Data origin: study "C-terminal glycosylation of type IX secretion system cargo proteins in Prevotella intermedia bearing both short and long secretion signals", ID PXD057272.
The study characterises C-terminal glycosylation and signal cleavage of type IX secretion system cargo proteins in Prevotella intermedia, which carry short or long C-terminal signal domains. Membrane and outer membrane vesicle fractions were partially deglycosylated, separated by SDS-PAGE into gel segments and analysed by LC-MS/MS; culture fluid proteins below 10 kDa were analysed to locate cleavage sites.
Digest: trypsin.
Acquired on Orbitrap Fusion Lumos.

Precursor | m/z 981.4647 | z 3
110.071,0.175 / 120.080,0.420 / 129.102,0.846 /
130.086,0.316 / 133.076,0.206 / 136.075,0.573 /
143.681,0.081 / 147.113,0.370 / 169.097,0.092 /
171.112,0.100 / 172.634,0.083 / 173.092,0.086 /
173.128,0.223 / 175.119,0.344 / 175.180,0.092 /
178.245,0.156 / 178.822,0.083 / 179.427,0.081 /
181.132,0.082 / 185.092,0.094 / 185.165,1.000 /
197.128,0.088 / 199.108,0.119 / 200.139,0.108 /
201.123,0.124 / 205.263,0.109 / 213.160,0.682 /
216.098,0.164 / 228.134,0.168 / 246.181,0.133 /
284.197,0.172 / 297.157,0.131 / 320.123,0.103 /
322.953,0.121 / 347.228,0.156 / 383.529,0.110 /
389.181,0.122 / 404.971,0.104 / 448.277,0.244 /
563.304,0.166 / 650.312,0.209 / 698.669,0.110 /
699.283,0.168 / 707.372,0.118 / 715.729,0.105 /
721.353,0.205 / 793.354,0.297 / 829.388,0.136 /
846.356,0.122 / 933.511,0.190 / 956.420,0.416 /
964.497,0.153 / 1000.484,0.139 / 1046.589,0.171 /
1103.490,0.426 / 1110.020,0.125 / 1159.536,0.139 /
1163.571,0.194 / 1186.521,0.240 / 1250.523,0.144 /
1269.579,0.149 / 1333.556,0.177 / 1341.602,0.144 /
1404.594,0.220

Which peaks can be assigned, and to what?
147.113 is y1+ +K; 246.181 is y2+ +V; 347.228 is y3+ +T; 448.277 is y4+ +T; 563.304 is y5+ +D; 793.354 is y7+ +DD; 956.420 is y8+ +Y; 1103.490 is y9+ +F; 1250.523 is y10+ +M(+15.99); 699.283 is y11++ +M(+15.99); 213.160 is b2+ +VI; 284.197 is b3+ +A; 933.511 is b9+; 1046.589 is b10+ +L; 129.102 is y1-H2O+; 130.086 is y1-NH3+; 1186.521 is y10-CH4SO+; 1333.556 is y11-CH4SO+; 1404.594 is y12-CH4SO+; 185.165 is a2+; 171.112 is int. VA; 173.092 is int. AT; 173.128 is int. TV-CO; 200.139 is int. LN-CO; 201.123 is int. TV; 216.098 is int. SQ; 228.134 is int. LN; 120.080 is imm. F; 136.075 is imm. Y

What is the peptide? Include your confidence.
VIATSDKFALNSQVAM(+15.99)M(+15.99)FYDDDTTVK
Confidence: 0.99

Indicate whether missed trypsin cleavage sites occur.
Uncut after K7; total 1.

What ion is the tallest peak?
m/z 185.165 is labelled a2+, which refers to the first 2 residues (VI), charge 1+, minus CO.